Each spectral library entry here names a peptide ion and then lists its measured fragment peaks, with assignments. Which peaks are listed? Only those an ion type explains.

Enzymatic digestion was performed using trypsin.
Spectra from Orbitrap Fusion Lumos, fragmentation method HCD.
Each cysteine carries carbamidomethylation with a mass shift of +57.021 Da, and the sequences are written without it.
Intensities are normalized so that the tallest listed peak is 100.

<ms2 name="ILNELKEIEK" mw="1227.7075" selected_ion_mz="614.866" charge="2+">
<x>129.104 147.114 199.183 227.177 258.146 470.267 501.781 518.290 558.325 646.377 759.473 888.519 1002.555</x>
<int>85 40 65 29 18 19 26 26 59 26 36 31 100</int>
<assignment>"y1-H2O" "y1" "a2" "b2" "y2-H2O" "b4" "y8 2+" "y4" "y9 2+" "y5" "y6" "y7" "y8"</assignment>
</ms2>
Chance of being right: 99%

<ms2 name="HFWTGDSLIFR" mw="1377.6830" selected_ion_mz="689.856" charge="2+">
<x>110.072 120.082 159.093 173.129 175.121 201.125 257.142 285.137 305.164 306.163 322.190 334.158 453.207 471.219 635.394 680.847 750.419 807.443 890.488 908.493 1076.564 1077.544 1094.574 1223.623 1241.644</x>
<int>22 10 5 2 9 2 53 52 3 2 3 2 9 5 32 9 3 17 2 39 6 3 100 2 44</int>
<assignment>"imm H" "imm F" "imm W" "internal SL-CO" "y1" "internal SL" "a2" "b2" "y2-NH3" "internal FW-CO" "y2" "internal FW" "b3-H2O" "b3" "y5" "prec-H2O 2+" "y6" "y7" "y8-H2O" "y8" "y9-H2O" "y9-NH3" "y9" "y10-H2O" "y10"</assignment>
</ms2>
Chance of being right: 99%

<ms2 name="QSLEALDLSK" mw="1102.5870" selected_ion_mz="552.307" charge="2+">
<x>101.072 102.056 129.103 130.088 147.114 173.130 188.105 198.089 199.073 201.125 215.141 216.100 216.137 229.120 234.147 243.136 300.158 311.175 312.158 314.175 316.153 329.185 347.232 440.219 441.201 444.250 462.260 511.255 512.239 543.301 575.345 624.342 628.374 646.384 739.370 757.417 775.428 852.453 888.512 939.491 975.546</x>
<int>4 6 15 9 17 6 10 22 7 8 7 13 9 6 46 18 12 10 14 8 3 5 41 15 15 4 44 15 6 100 38 9 3 97 61 31 60 17 39 7 18</int>
<assignment>"a1" "imm E" "y1-H2O" "y1-NH3" "y1" "internal SL-CO" "a2" "b2-H2O" "b2-NH3" "internal SL" "internal LE-CO" "b2" "y2-H2O" "internal LD" "y2" "internal LE" "internal ALD" "b3-H2O" "b3-NH3" "internal LEA" "internal DLS" "b3" "y3" "b4-H2O" "b4-NH3" "y4-H2O" "y4" "b5-H2O" "b5-NH3" "prec-H2O 2+" "y5" "b6-H2O" "y6-H2O" "y6" "b7-H2O" "y7-H2O" "y7" "b8-H2O" "y8" "b9-H2O" "y9"</assignment>
</ms2>
Chance of being right: 99%

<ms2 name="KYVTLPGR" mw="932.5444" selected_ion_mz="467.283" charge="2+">
<x>136.077 175.120 312.167 329.193 543.327 642.398 805.465</x>
<int>62 32 21 19 66 100 80</int>
<assignment>"imm Y" "y1" "y3-NH3" "y3" "y5" "y6" "y7"</assignment>
</ms2>
Chance of being right: 98%